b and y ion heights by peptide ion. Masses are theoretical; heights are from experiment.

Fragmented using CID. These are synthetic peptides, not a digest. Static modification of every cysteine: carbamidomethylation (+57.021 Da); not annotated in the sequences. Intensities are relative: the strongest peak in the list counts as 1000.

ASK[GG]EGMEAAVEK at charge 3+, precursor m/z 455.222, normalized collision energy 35
• (147.11 40) y_1
• (159.08 80) b_2
• (201.11 40) b_3²⁺
• (223.63 20) y_4²⁺
• (259.15 80) y_5²⁺
• (265.63 40) b_4²⁺
• (276.16 220) y_2
• (294.14 30) b_5²⁺
• (323.67 120) y_6²⁺
• (359.66 310) b_6²⁺
• (375.22 350) y_3
• (389.19 230) y_7²⁺
• (401.21 150) b_3
• (417.70 320) y_8²⁺
• (424.18 430) b_7²⁺
• (446.26 770) y_4
• (459.70 40) b_8²⁺
• (482.23 60) y_9²⁺
• (495.22 120) b_9²⁺
• (517.30 1000) y_5
• (530.26 170) b_4
• (544.76 70) b_10²⁺
• (587.28 160) b_5
• (603.30 480) y_10²⁺
• (609.28 100) b_11²⁺
• (646.34 900) y_6
• (718.32 220) b_6
• (777.38 40) y_7
• (834.40 30) y_8
• (847.36 50) b_7
• (989.44 10) b_9

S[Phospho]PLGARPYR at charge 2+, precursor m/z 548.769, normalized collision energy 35
• (175.12 10) y_1
• (331.65 10) b_6²⁺
• (360.20 150) y_6²⁺
• (416.74 490) y_7²⁺
• (435.24 50) y_3
• (465.27 1000) y_8²⁺
• (506.20 10) b_5
• (591.34 10) y_4
• (662.37 20) y_5
• (719.39 10) y_6

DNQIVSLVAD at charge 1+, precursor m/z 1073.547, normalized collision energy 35
• (471.22 20) b_4
• (570.29 80) b_5
• (603.33 30) y_6
• (657.32 30) b_6
• (770.40 260) b_7
• (869.47 1000) b_8
• (940.51 760) b_9
• (958.52 20) y_9

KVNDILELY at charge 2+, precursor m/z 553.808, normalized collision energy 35
• (182.08 380) y_1
• (295.17 420) y_2
• (342.21 40) b_3
• (406.73 130) b_7²⁺
• (424.21 110) y_3
• (457.24 50) b_4
• (463.27 260) b_8²⁺
• (537.29 140) y_4
• (570.32 290) b_5
• (650.38 40) y_5
• (683.41 380) b_6
• (765.40 20) y_6
• (812.45 1000) b_7
• (879.45 10) y_7
• (925.54 530) b_8

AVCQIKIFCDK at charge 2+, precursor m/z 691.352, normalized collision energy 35
• (262.14 40) y_2
• (331.14 70) b_3
• (422.17 130) y_3
• (459.20 70) b_4
• (560.79 30) b_9²⁺
• (569.24 330) y_4
• (572.29 120) b_5
• (606.30 1000) y_9²⁺
• (655.83 110) y_10²⁺
• (682.32 380) y_5
• (700.38 10) b_6
• (810.42 410) y_6
• (813.47 210) b_7
• (923.50 240) y_7
• (960.53 110) b_8
• (1051.56 120) y_8
• (1120.56 50) b_9
• (1211.59 110) y_9
• (1235.59 110) b_10